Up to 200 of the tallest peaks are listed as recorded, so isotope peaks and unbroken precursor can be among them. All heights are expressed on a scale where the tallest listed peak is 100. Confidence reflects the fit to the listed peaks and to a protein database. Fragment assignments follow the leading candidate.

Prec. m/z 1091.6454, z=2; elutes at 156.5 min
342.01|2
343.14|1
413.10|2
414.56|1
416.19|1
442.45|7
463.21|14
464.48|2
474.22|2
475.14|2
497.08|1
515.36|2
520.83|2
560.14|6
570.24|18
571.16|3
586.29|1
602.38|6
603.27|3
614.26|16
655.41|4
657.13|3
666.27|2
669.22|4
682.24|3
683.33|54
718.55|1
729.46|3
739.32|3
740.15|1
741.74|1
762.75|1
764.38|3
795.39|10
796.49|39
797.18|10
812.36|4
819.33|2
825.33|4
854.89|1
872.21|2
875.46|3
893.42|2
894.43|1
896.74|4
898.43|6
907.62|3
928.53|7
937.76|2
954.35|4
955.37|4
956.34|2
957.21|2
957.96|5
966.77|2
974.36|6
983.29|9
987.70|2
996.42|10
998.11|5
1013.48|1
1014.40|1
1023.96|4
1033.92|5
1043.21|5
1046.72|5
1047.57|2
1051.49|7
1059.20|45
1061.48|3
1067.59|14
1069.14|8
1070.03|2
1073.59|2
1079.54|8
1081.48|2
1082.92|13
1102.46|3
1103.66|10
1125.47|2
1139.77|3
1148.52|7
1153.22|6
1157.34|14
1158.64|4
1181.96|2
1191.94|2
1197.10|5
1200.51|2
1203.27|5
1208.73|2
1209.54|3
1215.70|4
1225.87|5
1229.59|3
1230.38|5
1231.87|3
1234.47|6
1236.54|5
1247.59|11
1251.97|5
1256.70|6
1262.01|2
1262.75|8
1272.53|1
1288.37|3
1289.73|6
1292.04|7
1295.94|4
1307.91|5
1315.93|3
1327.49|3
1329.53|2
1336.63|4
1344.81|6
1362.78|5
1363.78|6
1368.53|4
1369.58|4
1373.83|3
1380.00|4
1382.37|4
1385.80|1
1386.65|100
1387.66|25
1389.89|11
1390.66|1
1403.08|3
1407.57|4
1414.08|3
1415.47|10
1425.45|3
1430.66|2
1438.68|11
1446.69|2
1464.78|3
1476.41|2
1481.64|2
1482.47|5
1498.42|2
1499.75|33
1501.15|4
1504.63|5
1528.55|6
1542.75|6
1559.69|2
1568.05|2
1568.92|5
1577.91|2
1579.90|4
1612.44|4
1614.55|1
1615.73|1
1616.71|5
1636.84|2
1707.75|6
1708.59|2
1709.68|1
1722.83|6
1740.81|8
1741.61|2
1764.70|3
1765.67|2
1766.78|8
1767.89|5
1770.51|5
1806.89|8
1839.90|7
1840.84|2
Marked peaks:
603.27,y3
1103.66,y7
1386.65,y9
1499.75,y10
1740.81,y12
1839.90,y13
570.24,b3
683.33,b4
796.49,b5
1079.54,b7
1208.73,b8
1336.63,b9
1579.90,b11
1707.75,b12
1806.89,b13
1722.83,y12-H2O
875.46,b6-H2O
655.41,a4
571.16,b3 M+1
1387.66,y9 M+1
1708.59,b12 M+1
1741.61,y12 M+1
1840.84,y13 M+1
Candidate: [+229.1629]-IVQILPWEQNEQVK[+229.1629] [90%]
Modified residues: a TMT 6/10/11-plex tag on the N-terminus and a TMT 6/10/11-plex tag on K14
Precursor error: +9.1 ppm
Matched intensity: 35%
Backbone bonds with an ion: 11 of 13
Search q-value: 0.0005
From protein: Apolipoprotein B-100 (APOB, P04114)
Species: Homo sapiens
Observed mass: 2181.276 Da
Order not shown by the fragments: P6-W7, N10-E11

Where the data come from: Sample: Homo sapiens. Digest: trypsin. The mass spectrometer used was Orbitrap Fusion, with CID as the fragmentation method. The fragment scans are low resolution (about ±0.5 m/z).